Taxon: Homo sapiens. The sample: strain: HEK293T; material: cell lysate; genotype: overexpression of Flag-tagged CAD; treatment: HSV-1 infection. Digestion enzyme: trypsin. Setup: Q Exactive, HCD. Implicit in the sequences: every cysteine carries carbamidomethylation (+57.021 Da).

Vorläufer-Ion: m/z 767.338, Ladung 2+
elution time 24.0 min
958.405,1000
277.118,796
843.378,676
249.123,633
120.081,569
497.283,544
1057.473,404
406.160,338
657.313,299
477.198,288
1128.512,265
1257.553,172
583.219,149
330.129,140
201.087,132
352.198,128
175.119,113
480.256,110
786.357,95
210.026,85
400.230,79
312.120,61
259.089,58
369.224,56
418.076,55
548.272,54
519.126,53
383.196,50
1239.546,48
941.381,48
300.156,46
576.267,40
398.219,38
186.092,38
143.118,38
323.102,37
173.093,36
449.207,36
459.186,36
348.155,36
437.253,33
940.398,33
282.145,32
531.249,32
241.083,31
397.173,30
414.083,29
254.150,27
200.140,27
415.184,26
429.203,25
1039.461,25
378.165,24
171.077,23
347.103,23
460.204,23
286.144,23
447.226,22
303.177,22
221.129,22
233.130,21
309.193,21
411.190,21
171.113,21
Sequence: FEEAVDGECPPQR
Certainty: very strong, 99%
Close rivals: none
Chemical formula: C64H96N18O24S
Monoisotopic mass: 1532.6566 Da
Explained intensity: 86%
Cleavages seen: 11 of 12
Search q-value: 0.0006
Source protein: Multifunctional protein CAD (CAD, P27708)
Position in protein: 1366-1378
Organism: Homo sapiens
Termini: one end was not made by the enzyme
Labelled peaks:
120.081 imm(F)
143.118 AV-CO internal
171.113 AV internal
173.093 EA-CO internal
175.119 y1
201.087 EA internal
249.123 a2
277.118 b2
282.145 EAV-H2O internal
300.156 EAV internal
303.177 y2
312.120 EEA-H2O internal
330.129 EEA internal
347.103 GEC internal
378.165 a3
400.230 y3
406.160 b3
415.184 EAVD internal
459.186 b4-H2O
477.198 b4
480.256 y4-NH3
497.283 y4
548.272 a5
576.267 b5
657.313 y5
786.357 y6
843.378 y7
940.398 y8-H2O
941.381 y8-NH3
958.405 y8
1039.461 y9-H2O
1057.473 y9
1128.512 y10
1239.546 y11-H2O
1257.553 y11